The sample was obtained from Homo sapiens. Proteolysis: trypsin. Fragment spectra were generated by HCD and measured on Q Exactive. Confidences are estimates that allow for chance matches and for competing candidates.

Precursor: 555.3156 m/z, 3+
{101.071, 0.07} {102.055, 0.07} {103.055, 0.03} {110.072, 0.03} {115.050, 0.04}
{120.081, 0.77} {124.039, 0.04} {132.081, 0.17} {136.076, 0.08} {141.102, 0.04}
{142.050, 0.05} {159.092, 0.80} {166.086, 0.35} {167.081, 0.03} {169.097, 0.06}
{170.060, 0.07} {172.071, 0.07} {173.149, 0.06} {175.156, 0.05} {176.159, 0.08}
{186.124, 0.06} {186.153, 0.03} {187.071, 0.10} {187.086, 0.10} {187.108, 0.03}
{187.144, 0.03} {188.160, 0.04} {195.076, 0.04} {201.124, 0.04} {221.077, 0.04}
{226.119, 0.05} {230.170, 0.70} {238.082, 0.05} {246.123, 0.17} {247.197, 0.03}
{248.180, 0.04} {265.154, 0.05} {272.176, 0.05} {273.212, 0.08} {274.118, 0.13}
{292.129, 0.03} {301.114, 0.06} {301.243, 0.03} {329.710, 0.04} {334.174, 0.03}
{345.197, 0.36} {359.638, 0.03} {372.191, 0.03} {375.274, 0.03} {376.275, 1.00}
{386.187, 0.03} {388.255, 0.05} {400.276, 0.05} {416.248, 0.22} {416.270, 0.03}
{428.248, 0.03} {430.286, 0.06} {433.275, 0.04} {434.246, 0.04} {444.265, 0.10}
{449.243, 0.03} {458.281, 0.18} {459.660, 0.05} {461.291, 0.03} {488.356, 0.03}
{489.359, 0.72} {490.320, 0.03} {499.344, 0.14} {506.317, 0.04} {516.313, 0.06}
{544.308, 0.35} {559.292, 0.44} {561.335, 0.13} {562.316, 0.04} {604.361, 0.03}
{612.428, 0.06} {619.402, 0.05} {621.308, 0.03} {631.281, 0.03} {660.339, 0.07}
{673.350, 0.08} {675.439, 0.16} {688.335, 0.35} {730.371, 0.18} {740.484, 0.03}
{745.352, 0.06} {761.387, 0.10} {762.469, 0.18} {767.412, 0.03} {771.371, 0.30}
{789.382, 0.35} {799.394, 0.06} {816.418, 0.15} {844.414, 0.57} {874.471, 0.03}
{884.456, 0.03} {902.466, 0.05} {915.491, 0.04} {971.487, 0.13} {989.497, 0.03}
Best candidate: (+229.16)-DVDETISWIK(+229.16) [0.99]
Modified residues: a TMT 6/10/11-plex tag on the N-terminus and a TMT 6/10/11-plex tag on K10
Calculated monoisotopic mass: 1662.9234 Da
Matched intensity: 51%
Backbone bonds with an ion: 9 of 9
Source protein: Spectrin alpha chain, non-erythrocytic 1 (SPTAN1, Q13813)
Position in protein: 263-272
Organism: Homo sapiens
Neutral mass: 1662.925 Da
Stretches of unproven order: none
Peak annotations: {"immonium E": 102.055, "immonium W": 159.092, "IS internal": 201.124, "tag ion": 230.170, "SW-CO internal": 246.123, "SW internal": 274.118, "y3-NH3++": 329.710, "b1": 345.197, "y1": 376.275, "a2": 416.270, "b2": 444.265, "y2": 489.359, "b3": 559.292, "a4": 660.339, "y3": 675.439, "b4": 688.335, "a5": 761.387, "y4": 762.469, "b5-H2O": 771.371, "b5": 789.382, "a6": 874.471, "b6-H2O": 884.456, "b6": 902.466, "b7-H2O": 971.487, "b7": 989.497}